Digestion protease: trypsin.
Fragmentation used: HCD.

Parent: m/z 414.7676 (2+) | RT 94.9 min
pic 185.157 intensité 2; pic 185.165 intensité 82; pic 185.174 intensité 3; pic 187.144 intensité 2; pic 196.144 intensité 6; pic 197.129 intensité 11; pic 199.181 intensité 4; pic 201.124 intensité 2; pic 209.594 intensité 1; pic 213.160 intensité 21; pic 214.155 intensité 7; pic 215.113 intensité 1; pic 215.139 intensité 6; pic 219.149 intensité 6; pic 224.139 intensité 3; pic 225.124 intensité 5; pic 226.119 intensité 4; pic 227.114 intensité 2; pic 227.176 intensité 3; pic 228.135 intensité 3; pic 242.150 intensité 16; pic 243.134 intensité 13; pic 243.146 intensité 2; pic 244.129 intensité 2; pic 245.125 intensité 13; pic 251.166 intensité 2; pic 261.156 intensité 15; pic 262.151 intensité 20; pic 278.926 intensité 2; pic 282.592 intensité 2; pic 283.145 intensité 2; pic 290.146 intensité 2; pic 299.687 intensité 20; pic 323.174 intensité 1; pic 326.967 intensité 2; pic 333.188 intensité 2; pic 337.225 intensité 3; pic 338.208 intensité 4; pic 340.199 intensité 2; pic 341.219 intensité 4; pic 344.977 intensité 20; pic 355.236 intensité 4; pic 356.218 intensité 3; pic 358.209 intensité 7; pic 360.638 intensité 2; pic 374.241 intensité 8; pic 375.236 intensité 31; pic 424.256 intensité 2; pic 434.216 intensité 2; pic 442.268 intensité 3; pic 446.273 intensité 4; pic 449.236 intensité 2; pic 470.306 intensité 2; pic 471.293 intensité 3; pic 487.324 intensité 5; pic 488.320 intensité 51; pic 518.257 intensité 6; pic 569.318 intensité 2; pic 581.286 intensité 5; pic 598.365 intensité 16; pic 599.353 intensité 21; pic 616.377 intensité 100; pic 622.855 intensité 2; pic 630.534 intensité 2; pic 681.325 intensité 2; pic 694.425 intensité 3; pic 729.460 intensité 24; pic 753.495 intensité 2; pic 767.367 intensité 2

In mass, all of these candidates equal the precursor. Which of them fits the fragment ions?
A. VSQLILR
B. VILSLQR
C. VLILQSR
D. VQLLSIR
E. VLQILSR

E.

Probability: 99%
Fragment ions:
- y2+, 262.151
- y3+, 375.236
- y4+, 488.320
- y5+, 616.377
- y6+, 729.460
- b2+, 213.160
- b3+, 341.219
- y2-NH3+, 245.125
- y3-NH3+, 358.209
- y4-H2O+, 470.306
- y4-NH3+, 471.293
- y5-H2O+, 598.365
- y5-NH3+, 599.353
- y5-H2O++, 299.687
- a2+, 185.165
- internal IL-CO, 199.181
- internal LS, 201.124
- internal LQ-CO, 214.155
- internal IL, 227.176
- internal LQ, 242.150
- internal LQI, 355.236
- internal QILS, 442.268